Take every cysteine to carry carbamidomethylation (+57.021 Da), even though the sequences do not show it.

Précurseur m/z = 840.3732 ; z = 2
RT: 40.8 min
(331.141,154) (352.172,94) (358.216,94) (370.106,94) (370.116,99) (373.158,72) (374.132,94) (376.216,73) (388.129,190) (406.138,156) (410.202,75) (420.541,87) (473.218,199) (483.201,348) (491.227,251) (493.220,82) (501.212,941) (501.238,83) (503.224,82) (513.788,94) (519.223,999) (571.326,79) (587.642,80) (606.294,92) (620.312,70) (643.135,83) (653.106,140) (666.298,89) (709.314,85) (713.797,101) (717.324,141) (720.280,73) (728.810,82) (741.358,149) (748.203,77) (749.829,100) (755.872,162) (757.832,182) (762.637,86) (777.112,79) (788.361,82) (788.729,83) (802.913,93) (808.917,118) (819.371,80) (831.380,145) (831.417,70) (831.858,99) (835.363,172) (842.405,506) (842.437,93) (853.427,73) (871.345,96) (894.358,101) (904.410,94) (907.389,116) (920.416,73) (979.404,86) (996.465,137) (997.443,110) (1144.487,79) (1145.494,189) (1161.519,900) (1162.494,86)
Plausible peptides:
1) GCSTLPTQNDGPSQAF (confidence 85%)
Molecular formula: C69H106N20O27S | Theoretical neutral mass: 1678.7257 Da | From protein: Polymeric immunoglobulin receptor (PIGR, F1MR22) | Species: Bos taurus | Termini: one end was not made by the enzyme
Peak identities:
606.294	y6
835.363	y8
1161.519	y11
406.138	b4
519.223	b5
717.324	b7
1144.487	y11-NH3
388.129	b4-H2O
501.212	b5-H2O
491.227	a5
831.858	parent-NH3 2+

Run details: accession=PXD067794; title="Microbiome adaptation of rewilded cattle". Species sampled: Bos taurus. The sample: material: feces; setting: rewilded free-ranging herd, forest and coastal foraging; extract: microbial cell protein, in-gel tryptic digest. The peptides result from digestion with trypsin. The measurements were made on timsTOF Pro.